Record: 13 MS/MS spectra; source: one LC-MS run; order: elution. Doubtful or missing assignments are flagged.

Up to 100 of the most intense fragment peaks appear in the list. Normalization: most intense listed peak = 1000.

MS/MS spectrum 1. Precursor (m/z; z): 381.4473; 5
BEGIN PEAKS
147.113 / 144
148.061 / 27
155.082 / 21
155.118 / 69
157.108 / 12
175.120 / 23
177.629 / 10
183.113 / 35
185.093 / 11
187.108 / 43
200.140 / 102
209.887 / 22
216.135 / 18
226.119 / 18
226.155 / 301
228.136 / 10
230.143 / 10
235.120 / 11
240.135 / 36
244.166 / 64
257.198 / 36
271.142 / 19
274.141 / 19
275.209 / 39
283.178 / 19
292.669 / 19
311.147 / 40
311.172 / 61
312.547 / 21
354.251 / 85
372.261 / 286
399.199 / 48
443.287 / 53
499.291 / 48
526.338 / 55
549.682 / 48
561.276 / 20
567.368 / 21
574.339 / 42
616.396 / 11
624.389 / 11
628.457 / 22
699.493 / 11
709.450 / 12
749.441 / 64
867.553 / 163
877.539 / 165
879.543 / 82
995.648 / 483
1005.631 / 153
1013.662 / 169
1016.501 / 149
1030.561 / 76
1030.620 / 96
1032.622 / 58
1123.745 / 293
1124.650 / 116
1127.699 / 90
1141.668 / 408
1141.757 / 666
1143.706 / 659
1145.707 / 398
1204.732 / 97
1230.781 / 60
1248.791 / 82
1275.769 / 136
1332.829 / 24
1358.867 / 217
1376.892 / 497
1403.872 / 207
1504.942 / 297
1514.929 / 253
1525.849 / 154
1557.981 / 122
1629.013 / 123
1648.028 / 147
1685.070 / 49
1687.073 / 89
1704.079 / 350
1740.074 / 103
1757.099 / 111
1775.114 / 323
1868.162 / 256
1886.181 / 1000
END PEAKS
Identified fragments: 147.113 (y1); 275.209 (y2); 372.261 (y3); 628.457 (y5); 699.493 (y6); 995.648 (y10); 1123.745 (y11); 1376.892 (y13); 1704.079 (y17); 1775.114 (y18); 200.140 (b2); 624.389 (b7); 1005.631 (b10); 1204.732 (b13); 1275.769 (b14); 1403.872 (b15); 1629.013 (b17); 1757.099 (b18); 257.198 (y2-H2O); 354.251 (y3-H2O); 1687.073 (y17-NH3); 879.543 (y18-NH3++); 183.113 (b2-NH3); 240.135 (b3-NH3); 311.172 (b4-NH3); 1514.929 (b16-NH3); 1740.074 (b18-NH3); 226.119 (internal-PAG); 271.142 (internal-AGAA)
Plausible peptides:
1) KAGAAKPRKPAGAAKKPKK, probability 99%
Modified residues: none; Chemical formula: C85H155N29O20; Theoretical neutral mass: 1902.2003 Da; Intensity explained: 38%; Cleavages seen: 13 of 18; Measured neutral mass: 1902.200 Da

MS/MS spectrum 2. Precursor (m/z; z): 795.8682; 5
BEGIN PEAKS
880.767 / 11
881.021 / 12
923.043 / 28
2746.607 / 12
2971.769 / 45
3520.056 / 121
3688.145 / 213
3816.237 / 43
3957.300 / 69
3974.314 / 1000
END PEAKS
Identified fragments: none
Plausible peptides: unknown
Measured neutral mass: 3974.305 Da

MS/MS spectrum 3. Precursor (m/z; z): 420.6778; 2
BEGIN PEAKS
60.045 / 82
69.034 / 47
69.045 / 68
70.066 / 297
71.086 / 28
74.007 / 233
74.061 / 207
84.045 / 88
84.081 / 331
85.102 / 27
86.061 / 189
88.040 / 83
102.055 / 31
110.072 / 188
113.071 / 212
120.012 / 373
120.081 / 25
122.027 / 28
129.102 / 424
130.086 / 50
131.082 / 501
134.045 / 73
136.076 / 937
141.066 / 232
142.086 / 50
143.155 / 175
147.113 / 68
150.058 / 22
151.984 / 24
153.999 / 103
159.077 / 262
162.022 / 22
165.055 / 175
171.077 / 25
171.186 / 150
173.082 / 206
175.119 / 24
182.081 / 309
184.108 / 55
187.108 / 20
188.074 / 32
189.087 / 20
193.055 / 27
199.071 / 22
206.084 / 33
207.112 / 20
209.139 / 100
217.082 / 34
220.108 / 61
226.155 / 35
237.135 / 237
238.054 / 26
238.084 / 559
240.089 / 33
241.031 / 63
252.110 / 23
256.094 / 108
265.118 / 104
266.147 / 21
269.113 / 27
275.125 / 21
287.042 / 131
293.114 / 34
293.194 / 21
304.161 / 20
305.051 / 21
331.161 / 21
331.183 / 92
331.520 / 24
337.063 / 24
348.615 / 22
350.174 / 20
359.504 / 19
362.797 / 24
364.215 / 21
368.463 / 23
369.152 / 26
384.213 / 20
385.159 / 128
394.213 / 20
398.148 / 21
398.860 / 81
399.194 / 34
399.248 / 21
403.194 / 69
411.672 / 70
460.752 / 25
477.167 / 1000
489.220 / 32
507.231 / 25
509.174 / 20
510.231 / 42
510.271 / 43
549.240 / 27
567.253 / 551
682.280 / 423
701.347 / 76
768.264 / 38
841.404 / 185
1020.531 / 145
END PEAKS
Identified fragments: none
Plausible peptides: no peptide assigned
Measured neutral mass: 839.341 Da

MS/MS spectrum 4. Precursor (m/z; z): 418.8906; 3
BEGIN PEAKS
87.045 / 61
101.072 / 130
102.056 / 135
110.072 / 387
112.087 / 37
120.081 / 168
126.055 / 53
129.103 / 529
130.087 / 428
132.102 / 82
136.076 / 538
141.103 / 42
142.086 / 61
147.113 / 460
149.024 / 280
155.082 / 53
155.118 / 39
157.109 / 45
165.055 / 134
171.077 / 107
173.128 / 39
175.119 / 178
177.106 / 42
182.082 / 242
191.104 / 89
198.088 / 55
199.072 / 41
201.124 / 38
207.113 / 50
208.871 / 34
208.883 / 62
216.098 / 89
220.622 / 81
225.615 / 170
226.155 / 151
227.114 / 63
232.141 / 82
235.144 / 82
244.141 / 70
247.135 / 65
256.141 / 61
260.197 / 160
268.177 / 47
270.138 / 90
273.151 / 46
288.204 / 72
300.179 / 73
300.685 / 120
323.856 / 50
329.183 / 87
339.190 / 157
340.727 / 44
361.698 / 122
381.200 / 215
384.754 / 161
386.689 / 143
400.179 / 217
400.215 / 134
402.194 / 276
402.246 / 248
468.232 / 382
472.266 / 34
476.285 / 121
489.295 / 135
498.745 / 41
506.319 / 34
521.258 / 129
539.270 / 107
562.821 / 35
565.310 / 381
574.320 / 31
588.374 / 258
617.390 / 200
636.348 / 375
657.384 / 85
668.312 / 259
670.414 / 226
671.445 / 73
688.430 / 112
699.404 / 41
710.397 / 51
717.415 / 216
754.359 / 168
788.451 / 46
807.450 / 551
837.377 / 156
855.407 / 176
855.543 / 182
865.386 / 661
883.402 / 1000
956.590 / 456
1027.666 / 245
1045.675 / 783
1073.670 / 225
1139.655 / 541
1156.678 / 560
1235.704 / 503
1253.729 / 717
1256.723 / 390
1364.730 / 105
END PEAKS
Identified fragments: none
Plausible peptides: unknown
Measured neutral mass: 1253.650 Da
Seems to contain ions of: SRHSAESQILK [z=3] - 147.113 (y1); 244.141 (b2); 260.197 (y2); 381.200 (b3); 468.232 (b4); 539.270 (b5); 588.374 (y5); 668.312 (b6); 717.415 (y6); 788.451 (y7); 883.402 (b8)

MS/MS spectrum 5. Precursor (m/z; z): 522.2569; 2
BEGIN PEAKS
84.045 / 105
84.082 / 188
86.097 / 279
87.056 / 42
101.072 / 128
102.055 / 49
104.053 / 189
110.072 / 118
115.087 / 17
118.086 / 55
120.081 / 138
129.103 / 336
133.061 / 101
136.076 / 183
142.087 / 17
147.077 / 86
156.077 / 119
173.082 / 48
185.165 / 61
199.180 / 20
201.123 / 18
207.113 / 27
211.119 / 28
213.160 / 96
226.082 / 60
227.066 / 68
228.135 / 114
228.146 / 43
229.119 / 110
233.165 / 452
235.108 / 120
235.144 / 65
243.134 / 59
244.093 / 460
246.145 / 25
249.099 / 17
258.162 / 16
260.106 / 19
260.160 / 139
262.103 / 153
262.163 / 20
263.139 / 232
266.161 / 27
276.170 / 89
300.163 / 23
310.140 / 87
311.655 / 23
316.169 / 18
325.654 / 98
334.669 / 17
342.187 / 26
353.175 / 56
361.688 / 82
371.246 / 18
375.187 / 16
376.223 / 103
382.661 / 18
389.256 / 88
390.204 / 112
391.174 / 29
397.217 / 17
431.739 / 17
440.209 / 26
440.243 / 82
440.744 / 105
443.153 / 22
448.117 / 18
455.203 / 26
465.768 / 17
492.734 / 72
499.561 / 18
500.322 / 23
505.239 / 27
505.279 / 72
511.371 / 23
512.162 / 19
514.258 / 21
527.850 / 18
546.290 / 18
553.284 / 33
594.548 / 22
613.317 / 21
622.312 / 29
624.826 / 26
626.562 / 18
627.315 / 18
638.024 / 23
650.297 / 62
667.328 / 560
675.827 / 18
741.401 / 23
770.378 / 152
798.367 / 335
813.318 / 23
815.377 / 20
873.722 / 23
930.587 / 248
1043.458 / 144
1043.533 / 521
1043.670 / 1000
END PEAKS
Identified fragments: 118.086 (y1); 246.145 (y2); 228.146 (b2); 342.187 (b3); 553.284 (b5); 667.328 (b6); 798.367 (b7); 228.135 (y2-H2O); 229.119 (y2-NH3); 211.119 (b2-NH3); 650.297 (b6-NH3); 325.654 (b6-NH3++); 391.174 (b7-NH3++); 455.203 (b8-NH3++); 770.378 (a7); 84.045 (imm Q-NH3); 87.056 (imm N); 101.072 (imm Q); 104.053 (imm M)
Plausible peptides:
1) ARNPNNMQV, probability 95%
Modified residues: none; Chemical formula: C41H70N16O14S; Theoretical neutral mass: 1042.4978 Da; Intensity explained: 23%; Cleavages seen: 6 of 8; Measured neutral mass: 1042.499 Da

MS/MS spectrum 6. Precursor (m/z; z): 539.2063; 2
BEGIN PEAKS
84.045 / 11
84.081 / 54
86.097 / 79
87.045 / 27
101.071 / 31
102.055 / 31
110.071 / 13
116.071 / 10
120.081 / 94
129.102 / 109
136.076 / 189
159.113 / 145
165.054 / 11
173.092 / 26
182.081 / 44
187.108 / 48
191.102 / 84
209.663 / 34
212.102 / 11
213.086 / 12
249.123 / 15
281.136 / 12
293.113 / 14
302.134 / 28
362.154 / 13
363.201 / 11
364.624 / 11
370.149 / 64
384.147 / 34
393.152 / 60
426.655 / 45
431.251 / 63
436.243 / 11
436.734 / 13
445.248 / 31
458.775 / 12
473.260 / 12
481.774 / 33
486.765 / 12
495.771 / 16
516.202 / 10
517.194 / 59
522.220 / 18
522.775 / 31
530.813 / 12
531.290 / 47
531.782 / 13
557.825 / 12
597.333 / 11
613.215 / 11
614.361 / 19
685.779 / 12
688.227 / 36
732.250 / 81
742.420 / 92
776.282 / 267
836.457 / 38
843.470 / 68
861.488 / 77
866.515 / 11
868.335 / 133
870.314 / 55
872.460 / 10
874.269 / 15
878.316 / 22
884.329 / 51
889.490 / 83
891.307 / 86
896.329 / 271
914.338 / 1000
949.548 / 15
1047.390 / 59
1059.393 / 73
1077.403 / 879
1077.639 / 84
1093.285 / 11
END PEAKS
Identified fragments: 187.108 (y2); 173.092 (b2); 302.134 (b3); 776.282 (b7); 891.307 (b8); 1077.403 (precursor); 84.045 (imm E-H2O); 102.055 (imm E)
Plausible peptides:
1) TAEPDM[+15.9949]DDPA, probability 35%
Measured neutral mass: 1076.398 Da

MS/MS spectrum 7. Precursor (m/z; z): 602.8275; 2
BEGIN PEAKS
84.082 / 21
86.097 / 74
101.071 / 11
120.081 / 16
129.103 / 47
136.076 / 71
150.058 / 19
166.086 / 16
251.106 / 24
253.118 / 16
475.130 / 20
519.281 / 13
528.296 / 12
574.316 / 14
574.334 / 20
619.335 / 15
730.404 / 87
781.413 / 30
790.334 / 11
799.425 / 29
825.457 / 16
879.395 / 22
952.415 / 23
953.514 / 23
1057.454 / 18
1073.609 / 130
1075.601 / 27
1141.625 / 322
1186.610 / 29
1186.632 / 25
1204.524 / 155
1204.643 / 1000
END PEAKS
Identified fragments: none
Plausible peptides: unassigned
Measured neutral mass: 1203.640 Da

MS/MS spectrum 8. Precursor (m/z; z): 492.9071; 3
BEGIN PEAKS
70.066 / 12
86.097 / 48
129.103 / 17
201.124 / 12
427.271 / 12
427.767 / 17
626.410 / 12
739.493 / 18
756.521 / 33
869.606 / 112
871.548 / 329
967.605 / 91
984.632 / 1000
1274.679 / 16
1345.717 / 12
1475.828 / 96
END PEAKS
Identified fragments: none
Plausible peptides: unassigned
Measured neutral mass: 1475.699 Da

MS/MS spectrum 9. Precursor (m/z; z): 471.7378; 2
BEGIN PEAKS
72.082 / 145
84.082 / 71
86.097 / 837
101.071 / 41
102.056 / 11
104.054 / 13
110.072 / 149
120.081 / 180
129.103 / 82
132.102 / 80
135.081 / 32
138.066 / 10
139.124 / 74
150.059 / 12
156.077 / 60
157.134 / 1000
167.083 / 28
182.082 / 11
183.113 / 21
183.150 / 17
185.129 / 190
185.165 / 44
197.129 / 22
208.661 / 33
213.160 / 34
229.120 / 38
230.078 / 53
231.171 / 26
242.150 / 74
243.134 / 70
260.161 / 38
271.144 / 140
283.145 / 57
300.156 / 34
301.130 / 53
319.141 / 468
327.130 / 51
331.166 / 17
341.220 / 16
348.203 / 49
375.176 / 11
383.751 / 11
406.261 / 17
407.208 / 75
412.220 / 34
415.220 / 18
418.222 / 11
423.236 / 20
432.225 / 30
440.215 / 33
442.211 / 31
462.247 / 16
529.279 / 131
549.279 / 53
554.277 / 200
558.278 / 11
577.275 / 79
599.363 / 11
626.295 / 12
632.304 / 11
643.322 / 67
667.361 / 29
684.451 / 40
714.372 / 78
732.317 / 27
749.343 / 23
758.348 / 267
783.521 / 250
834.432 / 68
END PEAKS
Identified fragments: 182.082 (y1); 319.141 (y2); 432.225 (y3); 529.279 (y4); 643.322 (y5); 758.348 (y6); 185.129 (b2); 300.156 (b3); 301.130 (y2-H2O); 626.295 (y5-NH3); 157.134 (a2); 229.120 (internal-ID); 230.078 (internal-DN); 327.130 (internal-DNP); 348.203 (internal-PLH); 440.215 (internal-IDNP); 462.247 (internal-NPLH); 86.097 (imm L/I); 110.072 (imm H)
Plausible peptides:
1) AIDNPLHY, probability 95%
Modified residues: none; Chemical formula: C43H63N11O13; Theoretical neutral mass: 941.4607 Da; Intensity explained: 58%; Cleavages seen: 6 of 7; Measured neutral mass: 941.461 Da

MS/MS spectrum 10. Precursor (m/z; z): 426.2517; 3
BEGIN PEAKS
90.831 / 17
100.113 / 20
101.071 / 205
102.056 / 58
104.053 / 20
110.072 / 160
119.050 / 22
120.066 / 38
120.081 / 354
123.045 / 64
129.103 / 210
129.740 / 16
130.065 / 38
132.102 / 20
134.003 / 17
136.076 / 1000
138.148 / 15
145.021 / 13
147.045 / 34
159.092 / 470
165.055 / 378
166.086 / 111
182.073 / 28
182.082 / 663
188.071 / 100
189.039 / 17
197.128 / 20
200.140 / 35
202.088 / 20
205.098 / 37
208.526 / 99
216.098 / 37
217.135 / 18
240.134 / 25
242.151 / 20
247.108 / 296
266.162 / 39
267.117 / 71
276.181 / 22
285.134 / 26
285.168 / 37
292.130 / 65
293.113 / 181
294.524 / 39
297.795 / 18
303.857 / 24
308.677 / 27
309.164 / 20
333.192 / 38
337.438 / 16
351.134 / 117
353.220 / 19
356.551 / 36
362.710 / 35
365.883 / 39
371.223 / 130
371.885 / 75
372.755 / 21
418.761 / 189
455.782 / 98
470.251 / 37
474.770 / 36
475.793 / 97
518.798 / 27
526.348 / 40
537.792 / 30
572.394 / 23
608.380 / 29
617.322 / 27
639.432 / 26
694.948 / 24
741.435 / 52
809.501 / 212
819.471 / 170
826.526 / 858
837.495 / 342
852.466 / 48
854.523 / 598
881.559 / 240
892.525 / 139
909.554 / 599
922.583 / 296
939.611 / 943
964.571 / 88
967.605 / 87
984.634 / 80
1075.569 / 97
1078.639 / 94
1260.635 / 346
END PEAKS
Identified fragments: 182.082 (y1); 285.168 (b2); 526.348 (b4); 741.435 (b6); 371.223 (b6++); 854.523 (b7); 967.605 (b8); 292.130 (y2-H2O); 293.113 (y2-NH3); 362.710 (b6-NH3++); 837.495 (b7-NH3); 418.761 (b7-H2O++); 475.793 (b8-NH3++); 1078.639 (b9-NH3); 101.071 (a1); 826.526 (a7); 939.611 (a8); 136.076 (imm Y)
Plausible peptides:
1) QRLKTNILQY, probability 95%
Modified residues: none; Chemical formula: C57H97N17O16; Theoretical neutral mass: 1275.7299 Da; Intensity explained: 48%; Cleavages seen: 6 of 9; Measured neutral mass: 1275.733 Da

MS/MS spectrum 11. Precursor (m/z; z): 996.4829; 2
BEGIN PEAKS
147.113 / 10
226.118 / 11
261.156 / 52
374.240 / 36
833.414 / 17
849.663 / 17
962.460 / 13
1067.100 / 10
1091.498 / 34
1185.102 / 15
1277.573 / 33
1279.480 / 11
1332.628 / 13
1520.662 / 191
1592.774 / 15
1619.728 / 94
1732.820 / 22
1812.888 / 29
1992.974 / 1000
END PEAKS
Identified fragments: none
Plausible peptides: no reliable match
Measured neutral mass: 1990.951 Da

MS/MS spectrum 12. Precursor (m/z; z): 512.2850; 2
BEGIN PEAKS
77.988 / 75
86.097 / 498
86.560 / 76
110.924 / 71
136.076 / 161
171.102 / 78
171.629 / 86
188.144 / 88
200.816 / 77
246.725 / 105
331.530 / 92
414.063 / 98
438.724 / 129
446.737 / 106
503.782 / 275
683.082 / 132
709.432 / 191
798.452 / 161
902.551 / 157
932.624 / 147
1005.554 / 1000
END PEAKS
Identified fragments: none
Plausible peptides: no peptide assigned
Measured neutral mass: 1022.555 Da

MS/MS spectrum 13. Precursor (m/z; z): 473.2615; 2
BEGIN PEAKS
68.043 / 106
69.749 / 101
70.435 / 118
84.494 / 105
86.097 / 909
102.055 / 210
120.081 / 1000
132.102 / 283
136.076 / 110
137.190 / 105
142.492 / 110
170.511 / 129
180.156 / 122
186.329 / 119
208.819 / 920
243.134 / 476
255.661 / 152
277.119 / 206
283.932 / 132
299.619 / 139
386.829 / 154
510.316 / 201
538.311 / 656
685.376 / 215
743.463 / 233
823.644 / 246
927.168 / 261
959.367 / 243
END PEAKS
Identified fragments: none
Plausible peptides: no peptide assigned
Measured neutral mass: 944.508 Da

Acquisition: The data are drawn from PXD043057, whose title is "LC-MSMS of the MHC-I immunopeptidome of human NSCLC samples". The material is from Homo sapiens. Recorded for this sample: material: lung tumor tissue; clinical group: non-small cell lung carcinoma; extract: MHC class I immunoprecipitation (W6/32), eluted peptides. Digestion: none; peptides measured without protease treatment. Spectra from orbitrap.